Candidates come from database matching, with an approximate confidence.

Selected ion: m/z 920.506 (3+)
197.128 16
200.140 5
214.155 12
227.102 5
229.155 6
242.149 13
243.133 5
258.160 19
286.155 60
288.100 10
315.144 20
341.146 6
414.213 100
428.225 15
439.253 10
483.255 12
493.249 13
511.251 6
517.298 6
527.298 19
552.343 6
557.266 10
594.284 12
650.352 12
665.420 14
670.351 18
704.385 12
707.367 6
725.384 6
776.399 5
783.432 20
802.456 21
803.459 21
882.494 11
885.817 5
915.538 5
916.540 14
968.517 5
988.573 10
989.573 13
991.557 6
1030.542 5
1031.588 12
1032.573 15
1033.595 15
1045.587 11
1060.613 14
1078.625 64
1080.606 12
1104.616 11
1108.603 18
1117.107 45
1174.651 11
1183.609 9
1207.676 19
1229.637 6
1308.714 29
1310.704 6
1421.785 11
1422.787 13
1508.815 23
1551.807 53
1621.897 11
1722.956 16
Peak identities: y4 at 428.225, y5 at 557.266, y6 at 670.351, y7 at 783.432, y8 at 882.494, y10 at 1078.625, y11 at 1207.676, y12 at 1308.714, y13 at 1421.785, y14 at 1508.815, y15 at 1621.897, y16 at 1722.956, y21(2+) at 1117.107, b2 at 286.155, b3 at 414.213, b4 at 527.298, y10-H2O at 1060.613, y15-H2O(2+) at 802.456, y21-NH3(2+) at 1108.603, a2 at 258.160, internal-PV at 197.128, internal-QI-CO at 214.155, internal-PE at 227.102, internal-QI at 242.149, internal-LE at 243.133, internal-WQ at 315.144, internal-PEN at 341.146, internal-PENGL at 511.251, y13 isotope at 1422.787
Match: VWQIPENGLTLSLTEPVVILEGHSK [very strong, 99%]
Theoretical neutral mass: 2758.4905 Da
Intensity explained: 63%
Source protein: Coronin-1C (CORO1C, Q9ULV4)
Protein positions: 107-131
Organism: Homo sapiens
Neutral mass: 2758.496 Da
Order taken from the database: V1-W2, P5-L9, P16-V17, G22-K25

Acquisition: The sample comes from Homo sapiens. Experimental condition: strain: LoVo. Fragmentation used: HCD.